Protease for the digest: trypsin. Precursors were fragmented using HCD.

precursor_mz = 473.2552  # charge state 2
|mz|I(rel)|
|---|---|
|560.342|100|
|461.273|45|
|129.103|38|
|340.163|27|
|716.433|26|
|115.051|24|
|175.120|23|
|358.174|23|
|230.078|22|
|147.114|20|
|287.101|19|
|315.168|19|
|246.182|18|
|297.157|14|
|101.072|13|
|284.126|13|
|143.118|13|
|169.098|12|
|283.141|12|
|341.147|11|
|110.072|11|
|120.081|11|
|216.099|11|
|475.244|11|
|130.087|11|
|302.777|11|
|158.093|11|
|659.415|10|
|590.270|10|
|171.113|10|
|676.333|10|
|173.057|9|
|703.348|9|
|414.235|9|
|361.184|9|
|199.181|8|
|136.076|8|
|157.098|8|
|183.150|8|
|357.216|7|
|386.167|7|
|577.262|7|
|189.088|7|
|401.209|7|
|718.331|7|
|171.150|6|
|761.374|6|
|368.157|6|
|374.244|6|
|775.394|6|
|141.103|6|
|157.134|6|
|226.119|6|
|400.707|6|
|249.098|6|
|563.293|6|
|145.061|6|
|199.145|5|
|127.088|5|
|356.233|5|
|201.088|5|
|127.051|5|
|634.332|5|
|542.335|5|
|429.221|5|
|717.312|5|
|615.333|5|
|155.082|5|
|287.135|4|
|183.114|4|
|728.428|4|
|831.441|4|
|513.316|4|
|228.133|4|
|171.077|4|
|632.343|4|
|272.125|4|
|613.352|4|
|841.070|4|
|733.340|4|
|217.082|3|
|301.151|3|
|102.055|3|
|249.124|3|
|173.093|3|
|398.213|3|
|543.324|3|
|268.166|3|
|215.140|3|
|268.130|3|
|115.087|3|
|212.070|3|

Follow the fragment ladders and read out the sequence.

The precursor sits at m/z 473.2552 with charge 2+, so the neutral mass is 944.496 Da.

y series, read from the C-terminus, starting from water plus a proton (19.018):
y1 147.114: +128.096 = K
y2 246.182: +99.068 = V
y3 374.244: +128.062 = Q
y4 461.273: +87.029 = S
y5 560.342: +99.069 = V
y6 659.415: +99.073 = V
y7 716.433: +57.018 = G
Delta (MH+ - last y): 229.07 = a mass that would fit D + N

From a start of one proton (1.007), the b ions read from the N-terminal end:
b(n) 115.051: +114.044 = a mass that would fit N, or G + G
b(n) 230.078: +115.027 = D
b(n) 287.101: +57.023 = G
b(n) 386.167: +99.066 = V

Sequence with mass gaps: (114.044 Da)DGVVSQVK.

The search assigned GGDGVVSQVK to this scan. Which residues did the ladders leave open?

GG accounts for the 114.044 gap (calc. 114.043).
Calculated mass 944.493 Da; observed 944.496 Da.

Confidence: confident
Peak assignments:
y5 560.342
y4 461.273
y1-H2O 129.103
y7 716.433
b2 115.051
a5 358.174
b3 230.078
y1 147.114
b4 287.101
internal VSQ 315.168
y2 246.182
internal VSQ-H2O 297.157
immonium Q 101.072
y1-NH3 130.087
y6 659.415
internal VVSQ 414.235
y3-NH3 357.216
b5 386.167
b5-H2O 368.157
y3 374.244
y3-H2O 356.233
y5-H2O 542.335
internal DGV 272.125
b3-H2O 212.070